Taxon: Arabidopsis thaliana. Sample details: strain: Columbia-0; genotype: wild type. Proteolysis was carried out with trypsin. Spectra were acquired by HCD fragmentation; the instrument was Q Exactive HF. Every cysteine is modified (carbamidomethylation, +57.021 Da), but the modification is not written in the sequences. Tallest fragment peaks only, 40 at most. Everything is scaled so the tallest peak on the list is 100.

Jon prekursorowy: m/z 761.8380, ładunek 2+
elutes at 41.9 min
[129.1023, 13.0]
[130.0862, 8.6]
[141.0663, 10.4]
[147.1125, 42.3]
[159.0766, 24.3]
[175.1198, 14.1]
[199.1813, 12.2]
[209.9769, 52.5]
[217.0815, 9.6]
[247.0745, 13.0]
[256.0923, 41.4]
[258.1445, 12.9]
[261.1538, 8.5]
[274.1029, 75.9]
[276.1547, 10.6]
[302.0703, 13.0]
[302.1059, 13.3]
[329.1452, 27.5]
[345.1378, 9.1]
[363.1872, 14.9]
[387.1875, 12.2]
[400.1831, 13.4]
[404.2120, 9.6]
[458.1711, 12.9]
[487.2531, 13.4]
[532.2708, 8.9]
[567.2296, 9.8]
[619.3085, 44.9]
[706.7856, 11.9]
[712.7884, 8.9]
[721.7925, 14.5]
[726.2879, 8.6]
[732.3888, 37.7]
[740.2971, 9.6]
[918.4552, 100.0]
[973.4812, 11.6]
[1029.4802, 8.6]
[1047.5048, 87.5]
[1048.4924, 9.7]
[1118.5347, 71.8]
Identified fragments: {"y(1)": 147.1125, "y(2)": 276.1547, "y(3)": 404.2120, "y(4)": 532.2708, "y(5)": 619.3085, "y(6)": 732.3888, "y(8)": 918.4552, "y(9)": 1047.5048, "y(10)": 1118.5347, "b(2)": 159.0766, "b(3)": 274.1029, "y(1)-H2O": 129.1023, "y(1)-NH3": 130.0862, "y(2)-H2O": 258.1445, "y(3)-NH3": 387.1875, "y(9)-H2O": 1029.4802, "b(2)-H2O": 141.0663, "b(3)-H2O": 256.0923, "b(5)-H2O": 458.1711, "internal TD": 217.0815, "internal DM": 247.0745}
Proposed sequence: GTDMAEGELSQQEK, confident, 99%
Modifications: none
Residues whose order the peaks leave open: G1-T2, G7-E8